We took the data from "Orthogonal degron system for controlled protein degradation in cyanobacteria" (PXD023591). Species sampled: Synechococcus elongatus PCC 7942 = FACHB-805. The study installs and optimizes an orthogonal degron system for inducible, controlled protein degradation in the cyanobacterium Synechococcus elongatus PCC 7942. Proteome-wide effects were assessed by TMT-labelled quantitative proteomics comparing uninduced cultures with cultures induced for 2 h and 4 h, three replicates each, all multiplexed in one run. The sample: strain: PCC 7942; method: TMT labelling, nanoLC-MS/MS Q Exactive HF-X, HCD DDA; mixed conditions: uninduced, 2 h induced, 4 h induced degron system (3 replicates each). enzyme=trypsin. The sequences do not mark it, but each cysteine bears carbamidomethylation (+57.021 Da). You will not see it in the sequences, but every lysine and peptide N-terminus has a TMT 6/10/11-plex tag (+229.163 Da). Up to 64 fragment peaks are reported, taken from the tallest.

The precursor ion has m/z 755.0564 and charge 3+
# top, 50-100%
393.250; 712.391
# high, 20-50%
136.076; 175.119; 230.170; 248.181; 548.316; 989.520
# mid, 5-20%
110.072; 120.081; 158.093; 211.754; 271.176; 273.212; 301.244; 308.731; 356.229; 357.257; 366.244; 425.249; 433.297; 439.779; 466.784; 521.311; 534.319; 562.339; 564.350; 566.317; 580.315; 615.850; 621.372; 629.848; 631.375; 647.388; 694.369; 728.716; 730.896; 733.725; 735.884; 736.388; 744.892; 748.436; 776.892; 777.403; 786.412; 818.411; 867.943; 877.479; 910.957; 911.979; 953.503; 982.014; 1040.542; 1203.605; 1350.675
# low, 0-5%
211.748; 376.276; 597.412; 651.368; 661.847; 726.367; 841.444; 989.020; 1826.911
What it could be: {"M[Oxidation]KDFYYETM[Oxidation]YILR": 0.99}
Modifications: oxidation on M1 and oxidation on M9
Error: +0.1 ppm
Share of listed intensity explained: 32%
Backbone bonds with an ion: 7 of 12
Protein match: Small ribosomal subunit protein bS6 (rpsF, Q31SC5)
Organism: Synechococcus elongatus
Neutral mass: 2262.147 Da
Order not fixed by the main ion series: M1-D3, F4-Y5, Y10-L12
Peak identities:
y1 175.119
intact tag 230.170
Y immonium 136.076
y10-CH4SO 1350.675
p-CH4SO+++ 733.725
y8-CH4SO 1040.542
y6-CH4SO 748.436
b3++ 425.249
y7-CH4SO 877.479
y2-NH3 271.176
y9-CH4SO 1203.605
F immonium 120.081
y1-NH3 158.093
y5-CH4SO 647.388
b8++ 776.892
y4 564.350
b5++ 580.315
b7++ 726.367
b6++ 661.847